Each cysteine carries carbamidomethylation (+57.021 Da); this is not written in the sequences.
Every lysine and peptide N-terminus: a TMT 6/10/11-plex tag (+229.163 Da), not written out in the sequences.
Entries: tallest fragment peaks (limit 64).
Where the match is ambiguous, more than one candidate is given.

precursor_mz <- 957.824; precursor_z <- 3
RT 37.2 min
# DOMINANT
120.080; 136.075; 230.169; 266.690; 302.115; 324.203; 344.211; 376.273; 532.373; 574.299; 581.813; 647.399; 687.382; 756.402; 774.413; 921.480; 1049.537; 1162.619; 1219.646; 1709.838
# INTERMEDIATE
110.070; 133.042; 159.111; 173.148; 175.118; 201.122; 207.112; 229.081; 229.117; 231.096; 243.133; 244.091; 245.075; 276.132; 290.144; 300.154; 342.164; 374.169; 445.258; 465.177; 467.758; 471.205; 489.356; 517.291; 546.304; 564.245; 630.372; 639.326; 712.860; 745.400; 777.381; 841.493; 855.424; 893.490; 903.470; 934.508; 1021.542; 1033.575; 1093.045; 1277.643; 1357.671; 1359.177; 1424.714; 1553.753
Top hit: NTEISFQLGVEFDEVTADDRK (confident, 99%)
Modifications: only the fixed ones
Calculated mass: 2870.4704 Da
Intensity explained: 81%
Backbone bonds with an ion: 18 of 20
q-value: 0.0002
Neutral mass: 2870.450 Da
What each peak is:
- 376.273: y1+
- 532.373: y2+
- 266.690: y2++
- 647.399: y3+
- 324.203: y3++
- 934.508: y6+
- 467.758: y6++
- 1033.575: y7+
- 517.291: y7++
- 581.813: y8++
- 1277.643: y9+
- 639.326: y9++
- 1424.714: y10+
- 712.860: y10++
- 1553.753: y11+
- 777.381: y11++
- 855.424: y13++
- 1093.045: y17++
- 344.211: b1+
- 445.258: b2+
- 574.299: b3+
- 687.382: b4+
- 774.413: b5+
- 921.480: b6+
- 1049.537: b7+
- 1162.619: b8+
- 1219.646: b9+
- 1709.838: b13+
- 630.372: y3-NH3+
- 745.400: y4-NH3+
- 756.402: b5-H2O+
- 903.470: b6-H2O+
- 546.304: a3+
- 893.490: a6+
- 1021.542: a7+
- 201.122: IS internal
- 229.117: VE internal
- 231.096: TE internal
- 243.133: EI internal
- 245.075: DE internal
- 276.132: FQ internal
- 120.080: imm(F)
- 230.169: tag ion

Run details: Proteins were subjected to digestion with trypsin. Method used for fragmentation: HCD.